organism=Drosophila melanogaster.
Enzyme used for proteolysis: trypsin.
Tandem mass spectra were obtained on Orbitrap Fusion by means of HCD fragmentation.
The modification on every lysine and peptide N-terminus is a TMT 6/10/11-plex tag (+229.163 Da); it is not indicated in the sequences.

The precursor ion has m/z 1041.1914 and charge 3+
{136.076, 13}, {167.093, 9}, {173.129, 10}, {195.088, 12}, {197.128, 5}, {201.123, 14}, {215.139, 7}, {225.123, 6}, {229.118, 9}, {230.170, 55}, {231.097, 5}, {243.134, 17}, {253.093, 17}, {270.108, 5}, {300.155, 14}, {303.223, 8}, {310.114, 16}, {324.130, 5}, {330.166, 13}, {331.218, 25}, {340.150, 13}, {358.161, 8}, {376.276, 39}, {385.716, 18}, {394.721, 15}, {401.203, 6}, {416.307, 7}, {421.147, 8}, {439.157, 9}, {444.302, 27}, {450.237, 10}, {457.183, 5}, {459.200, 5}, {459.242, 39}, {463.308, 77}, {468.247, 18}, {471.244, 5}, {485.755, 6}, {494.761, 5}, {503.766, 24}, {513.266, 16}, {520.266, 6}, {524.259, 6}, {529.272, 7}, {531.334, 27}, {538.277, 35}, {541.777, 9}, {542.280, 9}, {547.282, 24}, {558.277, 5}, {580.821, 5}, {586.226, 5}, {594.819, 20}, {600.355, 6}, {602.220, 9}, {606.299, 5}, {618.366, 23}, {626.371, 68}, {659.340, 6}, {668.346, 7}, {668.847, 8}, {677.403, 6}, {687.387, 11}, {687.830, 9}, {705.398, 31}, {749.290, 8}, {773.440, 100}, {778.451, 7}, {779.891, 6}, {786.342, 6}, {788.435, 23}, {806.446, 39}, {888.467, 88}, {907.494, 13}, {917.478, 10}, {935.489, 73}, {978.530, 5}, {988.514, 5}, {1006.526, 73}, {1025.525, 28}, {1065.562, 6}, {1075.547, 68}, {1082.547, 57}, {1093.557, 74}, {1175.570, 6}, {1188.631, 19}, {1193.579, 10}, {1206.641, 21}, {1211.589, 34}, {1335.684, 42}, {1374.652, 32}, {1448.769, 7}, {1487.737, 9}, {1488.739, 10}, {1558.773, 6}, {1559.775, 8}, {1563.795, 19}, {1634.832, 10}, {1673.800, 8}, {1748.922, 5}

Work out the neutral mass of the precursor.
Using (m/z − 1.00728) × 3, the mass is 3120.552 Da.

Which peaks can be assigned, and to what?
y1: 376.276
y2: 463.308
y3: 626.371
y4: 773.440
y5: 888.467
y6: 1025.525
y6++: 513.266
y7: 1082.547
y7++: 541.777
y8: 1211.589
y8++: 606.299
y9: 1374.652
y9++: 687.830
y10: 1487.737
y11: 1558.773
y11++: 779.891
y12: 1673.800
b1: 331.218
b2: 444.302
b3: 531.334
b4: 618.366
b5: 705.398
b6: 806.446
b7: 935.489
b8: 1006.526
b9: 1093.557
b10: 1206.641
b11: 1335.684
b12: 1448.769
b13: 1563.795
b14: 1634.832
y8-H2O: 1193.579
b4-H2O: 600.355
b5-H2O: 687.387
b6-H2O: 788.435
b7-H2O: 917.478
b8-H2O: 988.514
b9-H2O: 1075.547
b10-H2O: 1188.631
a1: 303.223
a2: 416.307
a5: 677.403
a6: 778.451
a7: 907.494
a8: 978.530
a9: 1065.562
internal GH-CO: 167.093
internal LS-CO: 173.129
internal GH: 195.088
internal LS: 201.123
internal LE-CO: 215.139
internal LE-H2O: 225.123
internal ID: 229.118
internal TE: 231.097
internal LE: 243.134
internal HD: 253.093
internal IDA: 300.155
internal GHD: 310.114
internal EGH: 324.130
internal SLE: 330.166
internal EID-H2O: 340.150
internal EID: 358.161
internal EASL: 401.203
internal EGHD: 439.157
internal GHDF: 457.183
internal LEID: 471.244
immonium Y: 136.076
whole tag: 230.170
y7++ isotope: 542.280
y10 isotope: 1488.739
y11 isotope: 1559.775

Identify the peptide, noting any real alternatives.
TLSSSTEASLEIDALYEGHDFYSK, 0.99

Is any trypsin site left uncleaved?
No, none.

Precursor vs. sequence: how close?
The calculated value is m/z 1041.1921, and the resulting error is -0.7 ppm.